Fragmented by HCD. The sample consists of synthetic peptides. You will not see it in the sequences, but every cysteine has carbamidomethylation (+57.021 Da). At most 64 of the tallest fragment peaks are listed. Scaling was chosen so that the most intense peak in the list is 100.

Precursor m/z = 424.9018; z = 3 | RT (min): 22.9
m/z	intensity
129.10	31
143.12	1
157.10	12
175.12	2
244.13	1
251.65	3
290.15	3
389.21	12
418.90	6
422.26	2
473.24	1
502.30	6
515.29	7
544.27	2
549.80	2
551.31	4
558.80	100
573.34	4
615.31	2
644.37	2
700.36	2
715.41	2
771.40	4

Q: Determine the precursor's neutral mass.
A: It is 1271.684 Da, since (m/z − 1.00728) × 3 gives that value.

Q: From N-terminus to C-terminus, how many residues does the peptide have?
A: Peptide length = 13 residues.

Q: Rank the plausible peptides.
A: {"GVSGEKAAALVDR": "almost certain, 99%"}

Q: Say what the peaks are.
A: 558.80 = y11(2+), 129.10 = a2, 157.10 = b2, 389.21 = y3, 515.29 = y10(2+), 418.90 = precursor-H2O(3+), 502.30 = y4, 573.34 = y5, 771.40 = b9, 251.65 = y4(2+), 290.15 = y2, 715.41 = y7, 644.37 = y6, 422.26 = y8(2+), 175.12 = y1, 549.80 = b12(2+), 700.36 = b8, 244.13 = b3

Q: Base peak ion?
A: m/z: 558.80 | Ion: y11(2+) | Description: the last 11 residues (SGEKAAALVDR), charge 2+

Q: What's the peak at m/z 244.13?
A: m/z 244.13 corresponds to b3, i.e. the first 3 residues (GVS), charge 1+.

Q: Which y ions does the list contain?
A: y1, y2, y3, y4, y5, y6, y7, y8, y10 and y11.